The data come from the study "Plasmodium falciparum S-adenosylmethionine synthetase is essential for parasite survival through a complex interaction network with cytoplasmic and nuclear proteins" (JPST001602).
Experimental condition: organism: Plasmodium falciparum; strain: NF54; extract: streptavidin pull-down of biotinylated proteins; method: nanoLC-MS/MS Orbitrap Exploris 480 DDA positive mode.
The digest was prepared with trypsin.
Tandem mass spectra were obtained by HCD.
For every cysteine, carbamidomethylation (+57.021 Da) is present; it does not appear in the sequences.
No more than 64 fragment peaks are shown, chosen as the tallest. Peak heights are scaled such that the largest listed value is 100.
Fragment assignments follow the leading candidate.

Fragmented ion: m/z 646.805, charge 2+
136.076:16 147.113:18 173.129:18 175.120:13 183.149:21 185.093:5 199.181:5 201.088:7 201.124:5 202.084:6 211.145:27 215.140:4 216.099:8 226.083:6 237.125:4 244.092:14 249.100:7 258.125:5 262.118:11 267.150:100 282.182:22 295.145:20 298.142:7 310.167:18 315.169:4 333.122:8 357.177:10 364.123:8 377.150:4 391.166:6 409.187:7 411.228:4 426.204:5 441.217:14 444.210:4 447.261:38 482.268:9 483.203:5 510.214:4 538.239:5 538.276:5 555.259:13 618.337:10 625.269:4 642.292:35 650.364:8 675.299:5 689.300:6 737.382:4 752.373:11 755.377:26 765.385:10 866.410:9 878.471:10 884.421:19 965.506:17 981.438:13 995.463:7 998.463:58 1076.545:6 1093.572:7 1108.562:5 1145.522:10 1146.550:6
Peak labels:
y1 +K	147.113
y3 +MY	441.217
y4 +N	555.259
y5 +S	642.292
y6 +L	755.377
y7 +E	884.421
y8 +N	998.463
y9 +F	1145.522
b2 +FF	295.145
b3 +N	409.187
y5-NH3	625.269
y7-H2O	866.410
y8-NH3	981.438
a2	267.150
int. LS-CO	173.129
int. LS	201.124
int. SN	202.084
int. NE-CO	216.099
int. NE-H2O	226.083
int. NE	244.092
int. FN	262.118
int. LSN	315.169
int. SNM	333.122
int. NEL	357.177
int. NELS	444.210
Y immonium	136.076
Proposed peptide: FFNELSNMYK - 99%
Modifications: none | Formula: C60H85N13O17S | Calculated monoisotopic mass: 1291.5907 Da | Explained intensity: 56% | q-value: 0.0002